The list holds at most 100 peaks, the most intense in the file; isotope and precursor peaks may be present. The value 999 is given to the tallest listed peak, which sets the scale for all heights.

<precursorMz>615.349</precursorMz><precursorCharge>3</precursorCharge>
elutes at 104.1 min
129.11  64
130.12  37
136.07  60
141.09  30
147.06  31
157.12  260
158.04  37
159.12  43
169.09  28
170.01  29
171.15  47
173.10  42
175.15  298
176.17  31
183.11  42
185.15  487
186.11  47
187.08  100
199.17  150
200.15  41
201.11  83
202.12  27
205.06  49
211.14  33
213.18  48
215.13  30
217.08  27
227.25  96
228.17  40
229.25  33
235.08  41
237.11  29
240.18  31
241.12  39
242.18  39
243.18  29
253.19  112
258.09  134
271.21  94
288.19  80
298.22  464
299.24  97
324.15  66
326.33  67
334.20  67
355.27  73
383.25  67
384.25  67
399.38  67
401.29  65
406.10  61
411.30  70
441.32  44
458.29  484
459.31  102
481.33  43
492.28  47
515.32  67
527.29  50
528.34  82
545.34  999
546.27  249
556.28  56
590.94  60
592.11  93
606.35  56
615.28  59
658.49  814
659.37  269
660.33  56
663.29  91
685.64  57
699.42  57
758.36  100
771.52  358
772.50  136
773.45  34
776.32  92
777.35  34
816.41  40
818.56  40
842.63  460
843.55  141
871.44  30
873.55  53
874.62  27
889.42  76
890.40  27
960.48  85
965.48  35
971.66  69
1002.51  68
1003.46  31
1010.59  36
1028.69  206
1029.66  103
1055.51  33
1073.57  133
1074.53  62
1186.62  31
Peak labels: 175.15: y1, 288.19: y2, 401.29: y3, 201.11: y3^2, 458.29: y4, 545.34: y5, 658.49: y6, 771.52: y7, 842.63: y8, 971.66: y9, 1028.69: y10, 185.15: b2, 298.22: b3, 411.30: b4, 816.41: b9, 873.55: b10, 1002.51: b11, 1073.57: b12, 1186.62: b13, 271.21: y2-NH3, 441.32: y4-NH3, 1055.51: b12-H2O, 157.12: a2 or y1-H2O, 528.34: y5-NH3 or b12-H2O^2, 459.31: y4 13C, 546.27: y5 13C, 659.37: y6 13C, 772.50: y7 13C, 843.55: y8 13C, 874.62: b10 13C, 1003.46: b11 13C, 1029.66: y10 13C, 1074.53: b12 13C
Best hit: IAIIGGGSM[Oxidation]GEALLSGLLR - 99%
Modifications: oxidation on M9
Chemical formula: C80H142N22O25S
Theoretical neutral mass: 1843.0237 Da
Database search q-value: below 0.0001

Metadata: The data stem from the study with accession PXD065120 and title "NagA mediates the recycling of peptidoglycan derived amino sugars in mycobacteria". The sample was obtained from Mycolicibacterium smegmatis. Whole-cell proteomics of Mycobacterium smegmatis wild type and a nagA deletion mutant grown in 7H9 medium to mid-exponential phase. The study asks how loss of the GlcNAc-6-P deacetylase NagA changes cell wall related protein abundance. Sample conditions: material: whole cells; medium: Middlebrook 7H9; time: mid-exponential phase (OD600 0.8); genotype: nagA deletion mutant. Proteins were cut into peptides with trypsin. MS used: Orbitrap Fusion. MS2 resolution: low (0.5 m/z tolerance).